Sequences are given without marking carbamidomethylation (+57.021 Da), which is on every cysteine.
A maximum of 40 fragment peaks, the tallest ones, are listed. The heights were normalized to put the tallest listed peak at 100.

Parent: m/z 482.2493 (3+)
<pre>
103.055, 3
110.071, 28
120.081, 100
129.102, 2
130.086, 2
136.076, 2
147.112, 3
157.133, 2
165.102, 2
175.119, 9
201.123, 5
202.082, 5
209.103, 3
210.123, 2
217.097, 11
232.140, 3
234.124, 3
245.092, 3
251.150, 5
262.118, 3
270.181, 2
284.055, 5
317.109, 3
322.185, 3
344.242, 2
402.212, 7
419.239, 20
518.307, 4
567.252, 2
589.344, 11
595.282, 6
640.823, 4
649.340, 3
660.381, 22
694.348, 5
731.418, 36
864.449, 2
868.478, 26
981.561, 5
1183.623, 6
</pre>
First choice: FNSDLHAAAVPFR
Estimated probability: 0.99
Next best: -
Explained intensity: 84% | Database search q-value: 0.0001 | Source protein: Apolipoprotein Bb, tandem duplicate 1 isoform X1 (apobb.1, A0A8M2B7H0) | Position in protein: 1778-1790 | Measured neutral mass: 1443.726 Da
Interpreted peaks: 110.07 = immonium H, 120.08 = immonium F, 175.12 = y1, 202.08 = int. NS, 209.10 = int. HA, 210.12 = y3 2+, 234.12 = a2, 245.09 = b2-NH3, 251.15 = int. LH, 262.12 = b2, 317.11 = int. NSD, 322.19 = y2, 402.21 = y3-NH3, 419.24 = y3, 518.31 = y4, 589.34 = y5, 640.82 = y12-NH3 2+, 649.34 = y12 2+, 660.38 = y6, 731.42 = y7, 868.48 = y8, 981.56 = y9, 1183.62 = y11

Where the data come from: Biological source: Danio rerio. Conditions of this sample: material: larval heads. enzyme=trypsin. Data were collected on Q Exactive. Multiply charged fragments may be listed at their singly charged m/z, since the data were charge-deconvoluted.